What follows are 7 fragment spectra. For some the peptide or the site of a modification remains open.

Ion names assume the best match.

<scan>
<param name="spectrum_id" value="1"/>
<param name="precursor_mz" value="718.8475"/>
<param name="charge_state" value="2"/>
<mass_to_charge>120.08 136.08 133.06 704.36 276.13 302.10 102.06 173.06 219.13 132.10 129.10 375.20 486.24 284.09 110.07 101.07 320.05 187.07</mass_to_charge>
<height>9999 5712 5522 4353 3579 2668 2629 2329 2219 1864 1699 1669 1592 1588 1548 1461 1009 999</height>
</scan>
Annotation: a2 (101.07) | immonium F (120.08) | y1 (132.10) | immonium Y (136.08) | y2 (219.13) | b3 (276.13) | b4 (375.20) | internal PPYQ (486.24) | y6 (704.36)
Proposed peptides:
1. AGFVC(cam)PTPPYQSL [high, 90%]
Chemical formula: C66H97N15O19S | Mass error: -0.1 ppm | Share of listed intensity explained: 62% | Source protein: Lactoperoxidase (Lpo, A0ABK0KX43) | Protein's organism: Rattus norvegicus | Order not fixed by the main ion series: A1-F3, C5-T7, P8-Q11

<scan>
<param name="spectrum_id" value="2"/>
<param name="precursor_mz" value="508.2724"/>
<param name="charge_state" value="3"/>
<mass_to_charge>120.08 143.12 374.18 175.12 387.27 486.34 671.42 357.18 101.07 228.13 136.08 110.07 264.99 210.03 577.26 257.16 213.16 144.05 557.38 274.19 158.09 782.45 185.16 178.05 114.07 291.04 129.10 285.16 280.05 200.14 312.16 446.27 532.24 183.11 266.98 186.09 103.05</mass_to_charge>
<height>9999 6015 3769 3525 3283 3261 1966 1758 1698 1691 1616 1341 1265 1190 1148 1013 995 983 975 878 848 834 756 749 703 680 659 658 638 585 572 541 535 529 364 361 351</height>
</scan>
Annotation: immonium Q (101.07) | immonium F (120.08) | immonium Y (136.08) | a1 (143.12) | y1-NH3 (158.09) | y1 (175.12) | internal VL-CO (185.16) | internal NA (186.09) | a2 (200.14) | internal VL (213.16) | b2 (228.13) | y2-NH3 (257.16) | y2 (274.19) | internal NAV (285.16) | b3 (357.18) | y3 (387.27) | y4 (486.34) | y5 (557.38) | b5 (577.26) | y6 (671.42) | y7-NH3 (782.45)
Proposed peptides:
1. (cam)-LGEYGFQNAVLVR [moderate, 75%]
2. another sequence or form [very low, 25%]

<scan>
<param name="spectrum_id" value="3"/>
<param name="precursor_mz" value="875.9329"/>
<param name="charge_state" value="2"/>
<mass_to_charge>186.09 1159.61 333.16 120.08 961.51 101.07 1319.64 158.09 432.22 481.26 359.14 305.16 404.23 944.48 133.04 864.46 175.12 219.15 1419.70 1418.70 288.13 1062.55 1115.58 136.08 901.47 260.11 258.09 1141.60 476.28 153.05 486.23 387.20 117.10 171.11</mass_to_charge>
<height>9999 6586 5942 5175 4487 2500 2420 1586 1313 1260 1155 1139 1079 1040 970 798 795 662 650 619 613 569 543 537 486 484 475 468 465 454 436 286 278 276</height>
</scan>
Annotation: a1 (101.07) | immonium F (120.08) | immonium C(cam) (133.04) | immonium Y (136.08) | a2 (158.09) | y1 (175.12) | b2 (186.09) | internal C(cam)P (258.09) | internal VC(cam) (260.11) | a3 (305.16) | b3 (333.16) | internal C(cam)PT (359.14) | a4 (404.23) | b4 (432.22) | y4 (476.28) | y8^2 (481.26) | internal PPYQ (486.23) | y7 (864.46) | y8-NH3 (944.48) | y8 (961.51) | y9 (1062.55) | y10-H2O (1141.60) | y10 (1159.61) | y11 (1319.64)
Proposed peptides:
1. (cam)-AGFVC(cam)PTPPYQSLTR [moderate, 75%]
2. another sequence or form [very low, 25%]

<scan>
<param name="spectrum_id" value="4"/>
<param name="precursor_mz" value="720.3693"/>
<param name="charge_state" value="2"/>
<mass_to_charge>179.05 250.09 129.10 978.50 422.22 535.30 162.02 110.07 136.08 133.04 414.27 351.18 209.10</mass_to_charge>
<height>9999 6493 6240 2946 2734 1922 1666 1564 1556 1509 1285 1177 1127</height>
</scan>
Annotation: immonium H (110.07) | immonium C(cam) (133.04) | y1 (179.05) | internal HA (209.10) | y2 (250.09) | b3 (351.18) | b4 (422.22) | b5 (535.30) | b10 (978.50)
Proposed peptides:
1. VNHALSEGLGVIAC(cam) [high, 90%]
Chemical formula: C61H102N18O20S | Mass error: +0.1 ppm | Share of listed intensity explained: 73% | Order not fixed by the main ion series: V1-H3, S6-G10, V11-I12

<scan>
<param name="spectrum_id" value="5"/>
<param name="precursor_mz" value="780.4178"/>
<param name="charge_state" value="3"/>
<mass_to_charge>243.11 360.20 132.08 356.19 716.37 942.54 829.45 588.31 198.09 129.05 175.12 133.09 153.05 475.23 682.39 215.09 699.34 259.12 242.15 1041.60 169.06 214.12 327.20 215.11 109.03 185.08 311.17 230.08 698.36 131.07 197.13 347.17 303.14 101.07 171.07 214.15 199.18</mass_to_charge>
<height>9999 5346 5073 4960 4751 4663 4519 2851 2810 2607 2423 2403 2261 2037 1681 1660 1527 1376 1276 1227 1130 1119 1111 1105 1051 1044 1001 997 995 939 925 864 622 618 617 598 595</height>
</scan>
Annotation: immonium Q (101.07) | y1 (175.12) | internal VN (214.12) | internal QI-CO (214.15) | a2 (215.11) | internal DN (230.08) | internal QI (242.15) | b2 (243.11) | internal IVN (327.20) | b3 (356.19) | y3 (360.20) | y4 (475.23) | y5 (588.31) | b6 (682.39) | y6-H2O (698.36) | y6-NH3 (699.34) | y6 (716.37) | y7 (829.45) | y8 (942.54) | y9 (1041.60)
Proposed peptides:
1. (cam)-GQIVNLTTDNANVLLQIDNAR [moderate, 70%]
2. another sequence or form [very low, 30%]

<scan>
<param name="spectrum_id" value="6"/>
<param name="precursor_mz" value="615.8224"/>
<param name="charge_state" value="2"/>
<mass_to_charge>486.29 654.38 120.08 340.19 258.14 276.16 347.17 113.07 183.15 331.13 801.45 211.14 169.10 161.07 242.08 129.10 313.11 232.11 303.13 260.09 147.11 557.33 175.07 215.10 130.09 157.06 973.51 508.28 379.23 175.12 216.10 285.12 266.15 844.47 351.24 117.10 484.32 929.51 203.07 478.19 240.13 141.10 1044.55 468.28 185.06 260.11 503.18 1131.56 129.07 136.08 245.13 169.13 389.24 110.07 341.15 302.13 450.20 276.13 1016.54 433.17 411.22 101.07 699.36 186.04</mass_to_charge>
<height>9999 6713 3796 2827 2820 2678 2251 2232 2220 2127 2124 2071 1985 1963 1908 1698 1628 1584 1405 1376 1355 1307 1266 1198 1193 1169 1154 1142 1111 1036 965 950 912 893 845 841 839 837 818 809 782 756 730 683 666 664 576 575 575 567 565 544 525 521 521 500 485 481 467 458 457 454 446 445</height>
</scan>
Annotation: internal GA-CO (101.07) | immonium F (120.08) | internal GA (129.07) | y1-H2O (129.10) | y1-NH3 (130.09) | internal PA-CO (141.10) | y1 (147.11) | internal PA (169.10) | internal N(deam)S-CO (175.07) | internal PI-CO (183.15) | internal N(deam)S-H2O (185.06) | internal N(deam)S (203.07) | internal PI (211.14) | b2 (215.10) | internal SGA (216.10) | internal N(deam)SG-H2O (242.08) | internal FP (245.13) | y2-H2O (258.14) | internal N(deam)SG (260.09) | internal PAP (266.15) | internal GAF (276.13) | y2 (276.16) | b3 (302.13) | internal N(deam)SGA (331.13) | internal PIE (340.19) | b4-H2O (341.15) | internal PAPI (379.23) | y3 (389.24) | internal APIE (411.22) | y4-H2O (468.28) | y4 (486.29) | internal PAPIE (508.28) | y5 (557.33) | y6 (654.38) | y7 (801.45) | y9 (929.51) | y10 (1016.54) | y11 (1131.56)
Proposed peptides:
1. VN(deam)SGAFPAPIEK [very high, 99%]
Chemical formula: C56H87N13O18 | Mass error: +0.8 ppm | Share of listed intensity explained: 71% | Order not fixed by the main ion series: G4-A5

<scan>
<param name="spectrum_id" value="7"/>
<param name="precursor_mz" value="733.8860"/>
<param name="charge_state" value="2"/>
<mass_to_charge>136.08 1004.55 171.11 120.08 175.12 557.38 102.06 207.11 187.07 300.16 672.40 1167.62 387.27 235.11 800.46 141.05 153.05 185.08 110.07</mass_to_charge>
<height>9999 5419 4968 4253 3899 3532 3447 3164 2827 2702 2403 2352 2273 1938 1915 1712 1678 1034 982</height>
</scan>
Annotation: immonium E (102.06) | immonium F (120.08) | immonium Y (136.08) | b2 (171.11) | y1 (175.12) | internal GE (187.07) | b3 (300.16) | y3 (387.27) | y5 (557.38) | y6 (672.40) | y7 (800.46) | y9 (1004.55) | y10 (1167.62)
Proposed peptides:
1. LGEYGFQN(deam)AVLVR [very high, 98%]
Chemical formula: C67H103N17O20 | Mass error: +0.6 ppm | Share of listed intensity explained: 83% | Source protein: Albumin (Alb, P02770) | Protein's organism: Rattus norvegicus | Order not fixed by the main ion series: L1-G2, G5-F6, A9-V10, L11-V12

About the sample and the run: The origin of the sample is Rattus norvegicus. enzyme=trypsin.